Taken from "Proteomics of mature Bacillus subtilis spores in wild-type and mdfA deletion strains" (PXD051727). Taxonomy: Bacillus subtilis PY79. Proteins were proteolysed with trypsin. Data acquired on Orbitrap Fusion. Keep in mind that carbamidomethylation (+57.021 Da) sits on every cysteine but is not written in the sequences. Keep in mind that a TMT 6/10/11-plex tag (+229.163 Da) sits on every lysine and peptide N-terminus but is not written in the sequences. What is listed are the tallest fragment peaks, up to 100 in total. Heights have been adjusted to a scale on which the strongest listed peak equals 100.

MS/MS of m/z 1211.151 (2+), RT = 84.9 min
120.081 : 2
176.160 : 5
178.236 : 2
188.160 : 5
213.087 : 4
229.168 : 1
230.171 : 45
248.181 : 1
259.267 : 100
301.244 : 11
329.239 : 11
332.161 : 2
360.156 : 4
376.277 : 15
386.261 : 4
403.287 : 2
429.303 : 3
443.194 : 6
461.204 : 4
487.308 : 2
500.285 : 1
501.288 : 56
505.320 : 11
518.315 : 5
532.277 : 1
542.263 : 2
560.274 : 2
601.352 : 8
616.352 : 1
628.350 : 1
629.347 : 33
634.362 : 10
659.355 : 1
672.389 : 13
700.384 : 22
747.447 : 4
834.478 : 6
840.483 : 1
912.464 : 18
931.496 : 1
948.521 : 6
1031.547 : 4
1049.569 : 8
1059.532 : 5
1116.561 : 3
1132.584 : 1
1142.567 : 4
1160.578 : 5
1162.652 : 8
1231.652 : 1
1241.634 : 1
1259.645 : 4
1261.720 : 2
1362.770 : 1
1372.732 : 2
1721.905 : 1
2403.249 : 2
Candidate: VGDQAPDFTVLTNSLEEK
Conf.: 0.99
Chemical formula: C101[13C]8H175N23[15N]2O36 | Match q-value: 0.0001 | Source protein: Thiol peroxidase (tpx, P80864) | Protein's organism: Bacillus subtilis | Residues the ladder does not order: P6-D7
Annotated peaks: 376.277 is y1, 505.320 is y2, 634.362 is y3, 747.447 is y4, 834.478 is y5, 948.521 is y6, 1049.569 is y7, 1162.652 is y8, 1261.720 is y9, 1362.770 is y10, 1721.905 is y13, 329.239 is b1, 386.261 is b2, 501.288 is b3, 629.347 is b4, 700.384 is b5, 912.464 is b7, 1059.532 is b8, 1160.578 is b9, 1259.645 is b10, 1372.732 is b11, 487.308 is y2-H2O, 616.352 is y3-H2O, 931.496 is y6-NH3, 1142.567 is b9-H2O, 1241.634 is b10-H2O, 301.244 is a1, 601.352 is a4, 672.389 is a5, 1132.584 is a9, 1231.652 is a10, 213.087 is PD internal, 360.156 is PDF internal, 461.204 is PDFT internal, 560.274 is PDFTV internal, 120.081 is immonium F, 230.171 is tag ion